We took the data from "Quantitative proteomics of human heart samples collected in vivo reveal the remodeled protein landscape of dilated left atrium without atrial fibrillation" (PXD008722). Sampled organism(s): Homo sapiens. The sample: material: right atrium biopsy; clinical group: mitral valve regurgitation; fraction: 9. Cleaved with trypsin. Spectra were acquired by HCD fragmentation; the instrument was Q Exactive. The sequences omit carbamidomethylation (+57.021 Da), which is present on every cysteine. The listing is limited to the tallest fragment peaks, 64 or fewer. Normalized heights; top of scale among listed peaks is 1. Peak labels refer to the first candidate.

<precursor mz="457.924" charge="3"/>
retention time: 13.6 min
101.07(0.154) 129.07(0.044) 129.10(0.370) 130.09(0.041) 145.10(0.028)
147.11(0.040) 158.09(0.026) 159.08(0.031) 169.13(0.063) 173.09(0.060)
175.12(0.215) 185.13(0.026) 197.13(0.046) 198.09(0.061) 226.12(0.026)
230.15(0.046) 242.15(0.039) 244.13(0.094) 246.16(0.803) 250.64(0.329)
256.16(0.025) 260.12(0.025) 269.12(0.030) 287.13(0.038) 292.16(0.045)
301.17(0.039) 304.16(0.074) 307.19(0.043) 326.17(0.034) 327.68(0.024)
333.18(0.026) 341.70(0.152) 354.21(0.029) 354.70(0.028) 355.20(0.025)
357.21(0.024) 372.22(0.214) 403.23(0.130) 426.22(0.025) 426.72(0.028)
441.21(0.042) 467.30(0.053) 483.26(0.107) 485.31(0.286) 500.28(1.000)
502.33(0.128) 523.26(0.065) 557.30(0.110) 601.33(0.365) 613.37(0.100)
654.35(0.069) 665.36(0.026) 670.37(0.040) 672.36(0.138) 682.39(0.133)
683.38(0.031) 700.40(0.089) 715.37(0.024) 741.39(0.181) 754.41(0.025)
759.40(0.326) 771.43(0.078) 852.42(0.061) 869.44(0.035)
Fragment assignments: 101.07 [Imm-Q] | 145.10 [internal TA-28] | 158.09 [y_1-17] | 159.08 [internal SA] | 169.13 [internal PV-28] | 173.09 [internal TA] | 175.12 [y_1] | 185.13 [internal AL] | 197.13 [internal PV] | 226.12 [internal TAA-18] | 230.15 [b_2] | 242.15 [internal LQ] | 244.13 [internal TAA] | 250.64 [y_4^2+] | 256.16 [internal AAL] | 260.12 [internal SAT] | 287.13 [y_2-17] | 292.16 [y_5-18^2+] | 301.17 [y_5^2+] | 304.16 [y_2] | 307.19 [b_6^2+] | 326.17 [internal PVE] | 327.68 [y_6-18^2+] | 341.70 [b_7-18^2+] | 354.21 [b_4-18] | 355.20 [b_4-17] | 357.21 [internal TAAL] | 372.22 [b_4] | 403.23 [y_3] | 467.30 [b_5-18] | 483.26 [y_4-17] | 485.31 [b_5] | 500.28 [y_4] | 601.33 [y_5] | 613.37 [b_6] | 654.35 [y_6-18] | 672.36 [y_6] | 682.39 [b_7-18] | 700.40 [b_7] | 741.39 [y_7-18] | 754.41 [b_8-17] | 759.40 [y_7] | 771.43 [b_8] | 869.44 [y_8-18]
Ranked matches:
1. KTAALQSATPVER, 0.99
Monoisotopic mass: 1370.7518 Da; Neutral mass: 1370.750 Da